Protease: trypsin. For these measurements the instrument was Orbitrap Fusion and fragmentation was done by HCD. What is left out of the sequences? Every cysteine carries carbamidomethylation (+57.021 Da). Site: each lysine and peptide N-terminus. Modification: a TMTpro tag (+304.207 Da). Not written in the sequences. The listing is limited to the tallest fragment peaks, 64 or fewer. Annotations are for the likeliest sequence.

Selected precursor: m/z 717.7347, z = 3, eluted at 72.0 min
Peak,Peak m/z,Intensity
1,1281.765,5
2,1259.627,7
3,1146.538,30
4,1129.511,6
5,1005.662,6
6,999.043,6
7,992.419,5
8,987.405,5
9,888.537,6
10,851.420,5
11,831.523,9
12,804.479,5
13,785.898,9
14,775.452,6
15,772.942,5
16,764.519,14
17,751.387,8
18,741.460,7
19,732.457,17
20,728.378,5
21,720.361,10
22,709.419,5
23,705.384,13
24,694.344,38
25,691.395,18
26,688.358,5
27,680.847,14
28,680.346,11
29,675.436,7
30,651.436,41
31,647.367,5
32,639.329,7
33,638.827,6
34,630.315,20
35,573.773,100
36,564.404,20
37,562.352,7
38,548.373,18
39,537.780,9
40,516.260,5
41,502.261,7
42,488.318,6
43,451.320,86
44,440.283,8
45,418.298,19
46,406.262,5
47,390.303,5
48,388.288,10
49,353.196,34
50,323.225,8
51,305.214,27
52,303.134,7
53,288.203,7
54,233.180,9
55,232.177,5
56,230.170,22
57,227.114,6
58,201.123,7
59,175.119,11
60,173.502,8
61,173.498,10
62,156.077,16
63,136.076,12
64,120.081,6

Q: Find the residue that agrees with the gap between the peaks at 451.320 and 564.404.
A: Gap 113.084: leucine or isoleucine (L/I), residue mass 113.084.

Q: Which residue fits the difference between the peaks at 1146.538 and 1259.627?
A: The distance between the peaks is 113.089, which fits the residue mass of leucine or isoleucine (L/I), 113.084.

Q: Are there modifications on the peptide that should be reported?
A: No, there is none to report.

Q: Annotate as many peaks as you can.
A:
Y immonium	136.076
internal LS	201.123
whole tag	305.214
b3++	353.196
y1+	451.320
b5++	516.260
y2+	564.404
b6++	573.773
b7++	630.315
y3+	651.436
b3-NH3+	688.358
b8++	694.344
b3+	705.384
y4+	764.519
b4-NH3+	851.420
y6+	1005.662
b6-NH3+	1129.511
b6+	1146.538
b7+	1259.627

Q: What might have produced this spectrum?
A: REDYYDIQLSIK
Confidence: very high
Lower-ranked matches: nothing close

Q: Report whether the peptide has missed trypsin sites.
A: Yes, 1; the enzyme did not cut after R1.

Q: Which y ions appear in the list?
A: y1, y2, y3, y4 and y6.

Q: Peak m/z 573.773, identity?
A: m/z 573.773 is due to b6++, that is, the first 6 residues (REDYYD), charge 2+.